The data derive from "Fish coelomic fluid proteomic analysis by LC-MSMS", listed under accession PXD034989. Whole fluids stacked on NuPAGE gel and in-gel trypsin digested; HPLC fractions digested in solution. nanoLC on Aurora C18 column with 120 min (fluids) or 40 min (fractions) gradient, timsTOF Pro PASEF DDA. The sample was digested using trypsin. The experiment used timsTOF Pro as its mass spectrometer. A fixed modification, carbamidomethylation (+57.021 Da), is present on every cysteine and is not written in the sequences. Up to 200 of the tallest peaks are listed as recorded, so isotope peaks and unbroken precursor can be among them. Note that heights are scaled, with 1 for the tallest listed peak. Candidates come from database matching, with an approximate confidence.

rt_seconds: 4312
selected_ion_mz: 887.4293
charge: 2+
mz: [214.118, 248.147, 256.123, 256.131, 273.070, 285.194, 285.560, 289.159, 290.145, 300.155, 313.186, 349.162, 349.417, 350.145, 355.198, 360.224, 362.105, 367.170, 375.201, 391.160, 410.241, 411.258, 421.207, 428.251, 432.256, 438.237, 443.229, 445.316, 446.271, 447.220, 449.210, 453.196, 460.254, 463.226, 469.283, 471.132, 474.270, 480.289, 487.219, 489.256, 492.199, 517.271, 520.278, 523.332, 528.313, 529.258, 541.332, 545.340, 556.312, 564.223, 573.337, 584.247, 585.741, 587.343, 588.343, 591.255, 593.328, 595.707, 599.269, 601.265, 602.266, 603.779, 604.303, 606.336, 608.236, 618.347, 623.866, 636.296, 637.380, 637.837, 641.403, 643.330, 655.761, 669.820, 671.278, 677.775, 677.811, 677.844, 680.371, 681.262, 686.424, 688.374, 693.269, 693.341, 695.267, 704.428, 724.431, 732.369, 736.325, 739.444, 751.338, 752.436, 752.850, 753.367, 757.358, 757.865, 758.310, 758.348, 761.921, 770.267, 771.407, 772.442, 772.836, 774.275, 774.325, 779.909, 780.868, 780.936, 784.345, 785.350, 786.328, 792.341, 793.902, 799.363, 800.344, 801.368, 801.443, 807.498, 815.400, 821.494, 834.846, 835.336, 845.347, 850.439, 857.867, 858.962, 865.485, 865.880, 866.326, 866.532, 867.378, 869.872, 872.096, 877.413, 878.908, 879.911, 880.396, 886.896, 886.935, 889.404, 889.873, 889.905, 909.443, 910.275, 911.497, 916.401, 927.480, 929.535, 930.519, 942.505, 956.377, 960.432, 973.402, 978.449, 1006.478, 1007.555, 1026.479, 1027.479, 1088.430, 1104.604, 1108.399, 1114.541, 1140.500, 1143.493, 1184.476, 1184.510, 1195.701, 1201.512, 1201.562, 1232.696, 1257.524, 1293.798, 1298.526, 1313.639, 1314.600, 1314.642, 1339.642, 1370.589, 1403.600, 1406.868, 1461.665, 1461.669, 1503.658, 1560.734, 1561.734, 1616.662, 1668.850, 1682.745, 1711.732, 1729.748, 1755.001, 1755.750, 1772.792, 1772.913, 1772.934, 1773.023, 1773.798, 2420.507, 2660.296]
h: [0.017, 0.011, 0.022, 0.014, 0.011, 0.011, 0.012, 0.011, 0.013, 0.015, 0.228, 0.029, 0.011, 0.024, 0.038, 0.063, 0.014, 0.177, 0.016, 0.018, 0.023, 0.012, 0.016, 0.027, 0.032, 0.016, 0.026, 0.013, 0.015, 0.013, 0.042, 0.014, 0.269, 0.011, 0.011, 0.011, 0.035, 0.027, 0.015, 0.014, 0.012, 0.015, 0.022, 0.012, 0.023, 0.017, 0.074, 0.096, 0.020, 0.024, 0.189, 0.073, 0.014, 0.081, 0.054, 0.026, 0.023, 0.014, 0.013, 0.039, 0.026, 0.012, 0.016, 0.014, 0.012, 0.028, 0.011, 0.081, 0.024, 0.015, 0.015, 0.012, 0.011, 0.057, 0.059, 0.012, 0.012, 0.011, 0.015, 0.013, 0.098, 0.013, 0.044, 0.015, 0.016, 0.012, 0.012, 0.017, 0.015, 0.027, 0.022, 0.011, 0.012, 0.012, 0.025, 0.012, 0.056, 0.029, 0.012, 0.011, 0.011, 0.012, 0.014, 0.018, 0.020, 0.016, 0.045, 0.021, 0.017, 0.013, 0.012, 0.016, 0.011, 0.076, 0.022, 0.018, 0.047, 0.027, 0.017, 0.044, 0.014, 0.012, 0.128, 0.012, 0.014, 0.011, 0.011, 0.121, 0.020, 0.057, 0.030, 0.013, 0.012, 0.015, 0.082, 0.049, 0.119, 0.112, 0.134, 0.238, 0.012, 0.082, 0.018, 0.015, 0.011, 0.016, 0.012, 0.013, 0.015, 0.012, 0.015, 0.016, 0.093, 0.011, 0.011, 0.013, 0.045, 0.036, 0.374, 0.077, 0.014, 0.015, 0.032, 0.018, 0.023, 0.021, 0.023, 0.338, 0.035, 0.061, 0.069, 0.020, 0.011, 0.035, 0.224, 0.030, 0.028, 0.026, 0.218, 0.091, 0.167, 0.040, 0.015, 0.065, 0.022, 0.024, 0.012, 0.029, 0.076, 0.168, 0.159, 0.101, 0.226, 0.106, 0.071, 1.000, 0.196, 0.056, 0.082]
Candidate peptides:
  NVVFIIDQSSSMYDR	0.99
PTMs: none
Formula: C77H120N20O26S
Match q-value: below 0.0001
Neutral mass: 1772.844 Da
Order not shown by the fragments: N1-V2, M12-Y13, D14-R15
Annotation: b2 at 214.118, a3 at 285.194, y2 at 290.145, b3 at 313.186, internal VFI at 360.224, a4 at 432.256, b4-NH3 at 443.229, b4 at 460.254, a5 at 545.340, b5-NH3 at 556.312, b5 at 573.337, y4 at 584.247, y10(2+) at 601.265, y5 at 671.278, b6 at 686.424, y6 at 758.310, y13(2+) at 780.868, b7 at 801.443, y7 at 845.347, p-NH3(2+) at 878.908, b8-H2O at 911.497, y8-NH3 at 956.377, y8 at 973.402, y9 at 1088.430, y10-NH3 at 1184.476, y10 at 1201.512, y11 at 1314.600, y12 at 1461.669, y13 at 1560.734, y13 isotope at 1561.734